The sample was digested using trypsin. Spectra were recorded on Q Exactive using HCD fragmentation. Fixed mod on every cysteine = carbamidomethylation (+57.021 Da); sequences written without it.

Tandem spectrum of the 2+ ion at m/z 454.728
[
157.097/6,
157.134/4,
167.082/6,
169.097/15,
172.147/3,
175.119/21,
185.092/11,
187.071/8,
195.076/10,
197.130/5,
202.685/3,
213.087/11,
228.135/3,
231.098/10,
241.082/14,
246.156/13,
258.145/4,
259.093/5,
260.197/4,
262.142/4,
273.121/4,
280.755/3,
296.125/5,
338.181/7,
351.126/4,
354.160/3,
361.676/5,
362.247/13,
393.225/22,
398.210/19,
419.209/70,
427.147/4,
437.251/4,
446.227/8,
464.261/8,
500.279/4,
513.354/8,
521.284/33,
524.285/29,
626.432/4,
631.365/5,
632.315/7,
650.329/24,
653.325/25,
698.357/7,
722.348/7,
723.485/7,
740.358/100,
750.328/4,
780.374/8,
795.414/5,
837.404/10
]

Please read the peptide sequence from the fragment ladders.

The precursor has m/z 454.728 and charge 2+, which gives a neutral mass of 907.441 Da.

Series: y; read from: C-terminus; start: water plus a proton (19.018):
y1 175.119: +156.101 = R
y3 437.251: +262.132 = tentatively V + Y, order unknown
y4 524.285: +87.034 = S
y5 653.325: +129.040 = E
y6 740.358: +87.033 = S
y7 837.404: +97.046 = P
Last y -> MH+ (whole peptide): 71.04 = A

Partial sequence: APSES<262.132>R.

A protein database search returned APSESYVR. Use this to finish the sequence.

YV accounts for the 262.132 gap (calc. 262.132).
The peptide's calculated mass is 907.440 Da.

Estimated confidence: secure, 99%
Annotation:
| m/z | ion |
|---|---|
| 157.10 | int PS-CO |
| 167.08 | int PS-H2O |
| 169.10 | b(2) |
| 175.12 | y(1) |
| 185.09 | int PS |
| 228.14 | a(3) |
| 361.68 | y(6)-H2O^2+ |
| 419.21 | y(7)^2+ |
| 437.25 | y(3) |
| 524.29 | y(4) |
| 653.33 | y(5) |
| 722.35 | y(6)-H2O |
| 740.36 | y(6) |
| 837.40 | y(7) |